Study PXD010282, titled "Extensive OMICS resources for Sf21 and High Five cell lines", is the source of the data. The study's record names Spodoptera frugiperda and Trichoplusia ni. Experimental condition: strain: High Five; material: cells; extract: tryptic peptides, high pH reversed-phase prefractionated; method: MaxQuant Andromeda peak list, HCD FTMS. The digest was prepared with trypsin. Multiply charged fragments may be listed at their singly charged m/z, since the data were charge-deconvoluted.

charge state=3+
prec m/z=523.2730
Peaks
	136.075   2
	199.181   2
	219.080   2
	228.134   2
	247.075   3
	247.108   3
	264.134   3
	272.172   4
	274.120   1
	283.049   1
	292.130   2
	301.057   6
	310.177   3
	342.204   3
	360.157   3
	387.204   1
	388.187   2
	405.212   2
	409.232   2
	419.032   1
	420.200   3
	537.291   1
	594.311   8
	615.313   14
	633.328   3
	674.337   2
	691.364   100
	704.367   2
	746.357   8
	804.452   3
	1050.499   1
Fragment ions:
272.172  y2
409.232  y3
537.291  y4
594.311  y5
691.364  y6
804.452  y7
292.130  b2
405.212  b3
633.328  b5
674.337  y6-NH3
274.120  b2-H2O
387.204  b3-H2O
388.187  b3-NH3
615.313  b5-H2O
746.357  b6-H2O
264.134  a2
219.080  DM-CO internal
247.075  DM internal
342.204  LLD internal
360.157  LDM internal
420.200  PGQH internal
136.075  Y immonium
Interpretation: QYLLDMIPGQHPR (99%)
Modified residues: none
Chemical formula: C70H110N20O19S
Mass error: -0.3 ppm
Backbone bonds with an ion: 9 of 12
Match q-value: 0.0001
Neutral mass: 1566.797 Da
Order not shown by the fragments: Q1-Y2, L4-D5, P12-R13